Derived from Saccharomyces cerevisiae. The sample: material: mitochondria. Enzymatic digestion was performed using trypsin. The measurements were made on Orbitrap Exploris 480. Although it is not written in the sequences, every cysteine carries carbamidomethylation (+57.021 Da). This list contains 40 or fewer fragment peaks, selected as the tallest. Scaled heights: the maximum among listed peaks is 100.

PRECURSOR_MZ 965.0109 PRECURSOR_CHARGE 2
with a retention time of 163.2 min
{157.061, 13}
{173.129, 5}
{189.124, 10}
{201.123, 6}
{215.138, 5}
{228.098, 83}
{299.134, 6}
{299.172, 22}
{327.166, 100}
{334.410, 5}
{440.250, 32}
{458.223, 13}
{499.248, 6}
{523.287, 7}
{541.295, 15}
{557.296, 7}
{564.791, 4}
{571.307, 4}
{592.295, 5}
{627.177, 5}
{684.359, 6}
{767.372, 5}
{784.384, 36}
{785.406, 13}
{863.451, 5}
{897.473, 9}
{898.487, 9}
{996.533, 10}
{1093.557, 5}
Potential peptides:
#1 [Formyl]-QAVITNELVDIITGASSLG | 0.90
Modified residues: formylation on the N-terminus | Calculated mass: 1928.0102 Da | Precursor mass error: -1.5 ppm | Species: Saccharomyces cerevisiae
Ion assignments:
157.061 b1
173.129 int(SL-CO)
189.124 y2
201.123 int(SL)
215.138 int(IT)
228.098 b2
299.172 a3
327.166 b3
440.250 b4
458.223 int(ITNE)
523.287 b5-H2O
541.295 b5
592.295 y7
784.384 b7
897.473 b8
996.533 b9
1093.557 b10-H2O